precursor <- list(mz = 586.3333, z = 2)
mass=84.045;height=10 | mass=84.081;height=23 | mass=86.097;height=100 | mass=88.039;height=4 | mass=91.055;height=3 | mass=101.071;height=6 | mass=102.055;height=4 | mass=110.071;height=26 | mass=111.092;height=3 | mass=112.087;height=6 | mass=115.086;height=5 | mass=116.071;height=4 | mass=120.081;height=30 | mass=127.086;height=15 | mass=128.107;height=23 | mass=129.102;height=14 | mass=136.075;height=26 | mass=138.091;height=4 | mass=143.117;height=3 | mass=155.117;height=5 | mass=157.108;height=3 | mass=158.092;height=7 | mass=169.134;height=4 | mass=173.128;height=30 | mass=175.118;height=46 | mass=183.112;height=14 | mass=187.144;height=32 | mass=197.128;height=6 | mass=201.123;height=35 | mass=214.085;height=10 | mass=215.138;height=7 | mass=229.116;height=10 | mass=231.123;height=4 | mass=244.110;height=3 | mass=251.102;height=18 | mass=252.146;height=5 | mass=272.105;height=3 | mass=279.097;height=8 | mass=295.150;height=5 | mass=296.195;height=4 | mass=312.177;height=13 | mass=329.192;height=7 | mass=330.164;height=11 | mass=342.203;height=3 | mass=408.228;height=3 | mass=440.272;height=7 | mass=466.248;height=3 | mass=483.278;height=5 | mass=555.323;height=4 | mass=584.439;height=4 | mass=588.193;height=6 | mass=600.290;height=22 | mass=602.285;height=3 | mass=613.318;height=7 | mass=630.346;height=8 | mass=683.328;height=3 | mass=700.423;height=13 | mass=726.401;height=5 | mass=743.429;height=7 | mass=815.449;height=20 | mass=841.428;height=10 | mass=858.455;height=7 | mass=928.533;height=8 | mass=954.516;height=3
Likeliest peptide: VTIDLFK(carb)HR [strong, 90%]
Chemical formula: C53H86N16O14; Bond coverage: 7 of 8; Taxon: Vicugna pacos; Measured neutral mass: 1170.652 Da; Stretches of unproven order: V1-T2
Peak identities: 175.118 is y1; 312.177 is y2; 483.278 is y3; 630.346 is y4; 743.429 is y5; 858.455 is y6; 201.123 is b2; 157.108 is y1-H2O; 158.092 is y1-NH3; 295.150 is y2-NH3; 466.248 is y3-NH3; 613.318 is y4-NH3; 726.401 is y5-NH3; 841.428 is y6-NH3; 954.516 is y7-NH3; 183.112 is b2-H2O; 296.195 is b3-H2O; 173.128 is a2; 187.144 is TI-CO internal; 197.128 is TI-H2O internal; 215.138 is TI internal; 229.116 is ID internal; 330.164 is TID internal; 342.203 is IDL internal; 86.097 is imm. L/I; 88.039 is imm. D; 110.071 is imm. H; 112.087 is imm. R-NH3; 120.081 is imm. F

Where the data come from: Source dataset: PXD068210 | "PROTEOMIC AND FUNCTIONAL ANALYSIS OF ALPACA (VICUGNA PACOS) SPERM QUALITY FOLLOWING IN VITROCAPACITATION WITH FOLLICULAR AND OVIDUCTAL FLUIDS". The material is from Vicugna pacos. Experimental condition: material: follicular fluid; time: preovulatory (7-9 mm follicles). Peptides were generated by digestion with trypsin. Acquisition details: instrument Q Exactive, fragmentation HCD.